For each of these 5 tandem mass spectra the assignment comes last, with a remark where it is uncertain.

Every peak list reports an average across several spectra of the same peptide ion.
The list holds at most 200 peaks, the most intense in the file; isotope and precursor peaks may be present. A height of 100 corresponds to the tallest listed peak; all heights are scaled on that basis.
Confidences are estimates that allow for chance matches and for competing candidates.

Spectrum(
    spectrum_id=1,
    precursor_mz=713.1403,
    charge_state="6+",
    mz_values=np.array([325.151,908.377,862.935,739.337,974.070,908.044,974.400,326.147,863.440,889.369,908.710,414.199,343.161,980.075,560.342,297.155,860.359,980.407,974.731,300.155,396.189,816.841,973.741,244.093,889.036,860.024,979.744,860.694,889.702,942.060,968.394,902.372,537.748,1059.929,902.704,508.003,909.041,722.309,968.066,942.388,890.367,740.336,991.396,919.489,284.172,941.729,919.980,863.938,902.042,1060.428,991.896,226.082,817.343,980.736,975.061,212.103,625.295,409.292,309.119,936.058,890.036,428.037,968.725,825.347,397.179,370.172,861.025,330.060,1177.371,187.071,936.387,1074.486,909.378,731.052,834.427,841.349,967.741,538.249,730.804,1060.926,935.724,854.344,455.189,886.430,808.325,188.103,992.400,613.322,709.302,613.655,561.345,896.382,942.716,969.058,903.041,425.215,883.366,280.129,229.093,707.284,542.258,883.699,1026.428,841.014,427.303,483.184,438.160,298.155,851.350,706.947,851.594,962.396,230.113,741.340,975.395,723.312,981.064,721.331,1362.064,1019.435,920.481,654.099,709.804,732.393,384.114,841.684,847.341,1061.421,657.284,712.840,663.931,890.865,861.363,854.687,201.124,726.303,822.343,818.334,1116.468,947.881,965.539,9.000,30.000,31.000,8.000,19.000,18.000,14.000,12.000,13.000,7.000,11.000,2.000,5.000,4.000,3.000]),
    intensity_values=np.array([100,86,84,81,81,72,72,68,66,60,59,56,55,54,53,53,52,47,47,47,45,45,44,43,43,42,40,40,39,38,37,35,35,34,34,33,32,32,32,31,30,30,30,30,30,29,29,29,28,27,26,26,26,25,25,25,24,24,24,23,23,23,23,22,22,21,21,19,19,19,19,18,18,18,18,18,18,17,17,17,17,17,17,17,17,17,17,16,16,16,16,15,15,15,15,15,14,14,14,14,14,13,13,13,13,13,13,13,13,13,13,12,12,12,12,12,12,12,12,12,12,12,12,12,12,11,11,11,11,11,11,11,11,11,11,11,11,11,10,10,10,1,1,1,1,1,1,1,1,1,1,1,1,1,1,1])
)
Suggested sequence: ENVAPNNVDNNGVNTGSGGTMLHSDGSSMNNDGMTKDEEHK
P(correct): 99%
Matched peaks:
- y2, 284.172
- y4, 542.258
- y5, 657.284
- y7, 886.430
- y9, 1074.486
- y9^2, 537.748
- y10^3, 397.179
- y12^2, 709.302
- y14^2, 818.334
- y17^2, 947.881
- y18^2, 991.396
- y19^2, 1059.929
- y19^3, 706.947
- y20^2, 1116.468
- y23^3, 841.014
- y24^3, 860.024
- y25^3, 889.036
- y26^3, 908.044
- y27^3, 941.729
- y28^3, 979.744
- b2, 244.093
- b3, 343.161
- b4, 414.199
- b6, 625.295
- b7, 739.337
- b2-18, 226.082
- b3-18, 325.151
- b4-18, 396.189
- b7-18, 721.331
- b7-17, 722.309
- int PN, 212.103
- int NN, 229.093
- int PNN, 326.147
- int PNNV, 425.215
- y9^2+i, 538.249
- y19^3+i, 707.284
- y12^2+i, 709.804
- b7-17+i, 723.312
- b7+i, 740.336
- b7+2i, 741.340
- y23^3+i, 841.349
- y23^3+2i, 841.684
- y24^3+i, 860.359
- y24^3+2i, 860.694
- y24^3+3i, 861.025
- y25^3+i, 889.369
- y25^3+2i, 889.702
- y25^3+3i, 890.036
- y26^3+i, 908.377
- y26^3+2i, 908.710
- y26^3+3i, 909.041
- y27^3+i, 942.060
- y27^3+2i, 942.388
- y27^3+3i, 942.716
- y28^3+i, 980.075
- y28^3+2i, 980.407
- y28^3+3i, 980.736
- y18^2+i, 991.896
- y18^2+2i, 992.400
- y19^2+i, 1060.428
- y19^2+2i, 1060.926
- y19^2+3i, 1061.421

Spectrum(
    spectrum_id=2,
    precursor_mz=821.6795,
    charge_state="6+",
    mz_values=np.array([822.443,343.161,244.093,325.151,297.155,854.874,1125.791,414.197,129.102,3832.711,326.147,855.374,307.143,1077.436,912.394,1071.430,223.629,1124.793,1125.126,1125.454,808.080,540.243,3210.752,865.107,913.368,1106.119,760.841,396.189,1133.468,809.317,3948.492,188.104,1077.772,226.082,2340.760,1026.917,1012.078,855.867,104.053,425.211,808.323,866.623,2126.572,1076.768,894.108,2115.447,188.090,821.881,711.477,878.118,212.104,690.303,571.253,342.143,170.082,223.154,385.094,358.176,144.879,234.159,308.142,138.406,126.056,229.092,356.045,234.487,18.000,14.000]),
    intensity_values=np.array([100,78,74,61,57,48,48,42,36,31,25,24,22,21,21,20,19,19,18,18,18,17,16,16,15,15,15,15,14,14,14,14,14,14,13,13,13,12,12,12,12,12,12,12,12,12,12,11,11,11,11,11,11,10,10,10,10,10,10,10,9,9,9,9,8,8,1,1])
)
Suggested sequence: ENVAPNNVDNNGVNTGSGGTM[Oxidation]LHSDGSSMNN[Deamidated]DGMTKDEEHKNTMC[Carbamidomethyl]K
P(correct): 20%
Not ruled out: ENVAPNNVDNNGVNTGSGGTM[Oxidation]LHSDGSSMN[Deamidated]NDGMTKDEEHKNTMC[Carbamidomethyl]K [15%]; ENVAPNNVDNN[Deamidated]GVNTGSGGTM[Oxidation]LHSDGSSMNNDGMTKDEEHKNTMC[Carbamidomethyl]K [10%]
These differ only in where the modification sits.
Matched peaks for the first candidate:
- y2, 307.143
- y12^2, 760.841
- y14^2, 854.874
- y15^2, 912.394
- y17^2, 1026.917
- y30^3, 1106.119
- b2, 244.093
- b3, 343.161
- b4, 414.197
- y1-18, 129.102
- b2-18, 226.082
- b3-18, 325.151
- b4-18, 396.189
- int PNN, 326.147
- int PNNV, 425.211
- int PNNVD, 540.243
- imm. M, 104.053
- y2+i, 308.142
- y14^2+i, 855.374
- y14^2+2i, 855.867

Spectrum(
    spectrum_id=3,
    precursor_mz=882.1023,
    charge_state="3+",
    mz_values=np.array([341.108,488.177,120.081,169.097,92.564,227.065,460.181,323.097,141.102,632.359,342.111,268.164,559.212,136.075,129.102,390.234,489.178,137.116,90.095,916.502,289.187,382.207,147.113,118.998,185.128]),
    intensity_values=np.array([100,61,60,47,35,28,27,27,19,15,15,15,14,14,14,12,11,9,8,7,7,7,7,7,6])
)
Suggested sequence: E[Glu->pyro-Glu]N[Deamidated]NFALPAVNCVGTDSINAVLETAAK
P(correct): 65%
Not ruled out: E[Glu->pyro-Glu]NN[Deamidated]FALPAVNCVGTDSINAVLETAAK [25%]
These differ only in where the modification sits.
Matched peaks for the first candidate:
- y1, 147.113
- y3, 289.187
- y4, 390.234
- y6, 632.359
- y9, 916.502
- b2, 227.065
- b3, 341.108
- b4, 488.177
- b5, 559.212
- y1-18, 129.102
- b3-18, 323.097
- a4, 460.181
- int PA-28, 141.102
- int PA, 169.097
- int AL, 185.128
- int PAV, 268.164
- int PAVN, 382.207
- imm. F, 120.081
- b3+i, 342.111
- b4+i, 489.178

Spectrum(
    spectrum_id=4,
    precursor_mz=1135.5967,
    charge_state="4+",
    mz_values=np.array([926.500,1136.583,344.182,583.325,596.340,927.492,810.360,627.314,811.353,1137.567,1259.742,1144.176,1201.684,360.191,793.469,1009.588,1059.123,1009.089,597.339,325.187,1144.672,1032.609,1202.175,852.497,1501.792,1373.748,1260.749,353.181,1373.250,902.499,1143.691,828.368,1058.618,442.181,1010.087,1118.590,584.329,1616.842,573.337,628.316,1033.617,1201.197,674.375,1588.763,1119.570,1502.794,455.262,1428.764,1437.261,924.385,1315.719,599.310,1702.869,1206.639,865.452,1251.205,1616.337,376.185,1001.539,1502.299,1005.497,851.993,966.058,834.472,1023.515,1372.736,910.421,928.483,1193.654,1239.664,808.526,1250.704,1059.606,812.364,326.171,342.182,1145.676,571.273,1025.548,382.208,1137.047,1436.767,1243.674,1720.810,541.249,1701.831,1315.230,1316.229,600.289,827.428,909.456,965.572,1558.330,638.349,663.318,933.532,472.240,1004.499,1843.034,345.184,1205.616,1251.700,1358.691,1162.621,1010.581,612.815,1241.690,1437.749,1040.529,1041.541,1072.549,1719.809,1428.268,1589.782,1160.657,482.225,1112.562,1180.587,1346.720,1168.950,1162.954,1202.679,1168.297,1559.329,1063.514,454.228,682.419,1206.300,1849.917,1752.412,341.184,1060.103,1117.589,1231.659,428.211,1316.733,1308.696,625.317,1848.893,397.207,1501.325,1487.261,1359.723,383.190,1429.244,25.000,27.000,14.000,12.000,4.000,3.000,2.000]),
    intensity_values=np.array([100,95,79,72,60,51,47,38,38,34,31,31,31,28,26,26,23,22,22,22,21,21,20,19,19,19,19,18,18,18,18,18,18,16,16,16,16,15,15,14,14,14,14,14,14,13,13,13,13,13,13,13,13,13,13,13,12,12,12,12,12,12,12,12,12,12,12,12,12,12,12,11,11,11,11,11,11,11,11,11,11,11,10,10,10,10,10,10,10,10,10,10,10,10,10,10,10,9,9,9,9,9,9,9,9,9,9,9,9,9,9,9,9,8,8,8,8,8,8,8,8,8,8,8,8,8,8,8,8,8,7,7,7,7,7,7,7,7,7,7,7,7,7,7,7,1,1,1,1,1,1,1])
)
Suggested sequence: E[Glu->pyro-Glu]QLEDN[Deamidated]VVLGTLMLEQDEVDGLVSGAVHTTANTIRPPLQLIK
P(correct): 85%
Matched peaks:
- y7, 808.526
- y12^2, 682.419
- y15^2, 851.993
- y18^2, 965.572
- y19^2, 1009.089
- y20^2, 1058.618
- y22^2, 1143.691
- y23^2, 1201.197
- y24^2, 1250.704
- y25^2, 1315.230
- y26^2, 1372.736
- y27^2, 1436.767
- y28^2, 1501.325
- y35^3, 1243.674
- b3, 353.181
- b4, 482.225
- b7, 811.353
- b8, 910.421
- b9, 1023.515
- b30^2, 1588.763
- y24-18^2, 1241.690
- y27-17^2, 1428.268
- b9-18, 1005.497
- b10-17, 1063.514
- a3, 325.187
- a4, 454.228
- b7+i, 812.364
- y15^2+i, 852.497
- y18^2+i, 966.058
- y19^2+i, 1009.588
- y19^2+2i, 1010.087
- y19^2+3i, 1010.581
- y20^2+i, 1059.123
- y22^2+i, 1144.176
- y22^2+2i, 1144.672
- y23^2+i, 1201.684
- y23^2+2i, 1202.175
- y23^2+3i, 1202.679
- y24^2+i, 1251.205
- y24^2+2i, 1251.700
- y25^2+i, 1315.719
- y25^2+2i, 1316.229
- y25^2+3i, 1316.733
- y26^2+i, 1373.250
- y26^2+2i, 1373.748
- y27-17^2+i, 1428.764
- y27-17^2+2i, 1429.244
- y27^2+i, 1437.261
- y27^2+2i, 1437.749

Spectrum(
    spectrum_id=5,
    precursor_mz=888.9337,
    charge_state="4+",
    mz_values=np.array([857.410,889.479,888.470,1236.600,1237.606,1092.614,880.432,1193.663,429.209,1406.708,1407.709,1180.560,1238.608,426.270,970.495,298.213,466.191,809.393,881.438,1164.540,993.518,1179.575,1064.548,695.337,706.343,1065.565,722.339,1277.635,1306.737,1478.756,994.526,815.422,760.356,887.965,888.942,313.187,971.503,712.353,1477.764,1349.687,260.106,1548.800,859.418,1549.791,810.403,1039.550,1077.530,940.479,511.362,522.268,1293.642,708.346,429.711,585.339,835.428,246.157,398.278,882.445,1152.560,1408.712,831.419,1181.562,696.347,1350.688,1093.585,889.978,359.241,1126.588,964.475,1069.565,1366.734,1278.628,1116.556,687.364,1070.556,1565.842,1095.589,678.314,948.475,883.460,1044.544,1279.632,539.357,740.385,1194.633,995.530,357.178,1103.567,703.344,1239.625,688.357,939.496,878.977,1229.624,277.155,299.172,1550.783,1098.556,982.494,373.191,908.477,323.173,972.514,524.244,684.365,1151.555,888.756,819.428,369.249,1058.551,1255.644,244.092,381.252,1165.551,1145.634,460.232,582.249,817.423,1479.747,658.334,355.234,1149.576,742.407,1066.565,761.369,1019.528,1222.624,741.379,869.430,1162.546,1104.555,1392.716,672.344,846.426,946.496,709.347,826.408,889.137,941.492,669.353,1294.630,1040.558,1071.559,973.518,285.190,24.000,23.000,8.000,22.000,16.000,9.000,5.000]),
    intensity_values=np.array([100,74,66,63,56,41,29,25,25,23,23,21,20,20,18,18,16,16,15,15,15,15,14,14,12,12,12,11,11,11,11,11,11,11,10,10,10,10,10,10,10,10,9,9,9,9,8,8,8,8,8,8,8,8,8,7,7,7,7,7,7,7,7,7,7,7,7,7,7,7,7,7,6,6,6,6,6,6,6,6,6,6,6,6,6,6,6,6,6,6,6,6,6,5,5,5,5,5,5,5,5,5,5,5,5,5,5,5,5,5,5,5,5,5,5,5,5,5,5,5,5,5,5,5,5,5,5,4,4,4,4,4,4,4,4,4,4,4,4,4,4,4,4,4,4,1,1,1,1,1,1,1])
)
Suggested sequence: E[Glu->pyro-Glu]ANN[Deamidated]LGIPVFAIVDTNSDPDGVDFVIPGNDDAIR
P(correct): 50%
Not ruled out: E[Glu->pyro-Glu]AN[Deamidated]NLGIPVFAIVDTNSDPDGVDFVIPGNDDAIR [40%]
These differ only in where the modification sits.
Matched peaks for the first candidate:
- y3, 359.241
- y6, 703.344
- y7, 760.356
- y8, 857.410
- y8^2, 429.209
- y9, 970.495
- y10, 1069.565
- b6, 582.249
- b7, 695.337
- b7-17, 678.314
- parent^4, 888.942
- int LGIP, 381.252
- y8^2+i, 429.711
- b7+i, 696.347
- y7+i, 761.369
- y9+i, 971.503
- y9+2i, 972.514
- y9+3i, 973.518
- y10+i, 1070.556
- y10+2i, 1071.559

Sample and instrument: The specimen is from Escherichia coli. Method used for fragmentation: HCD.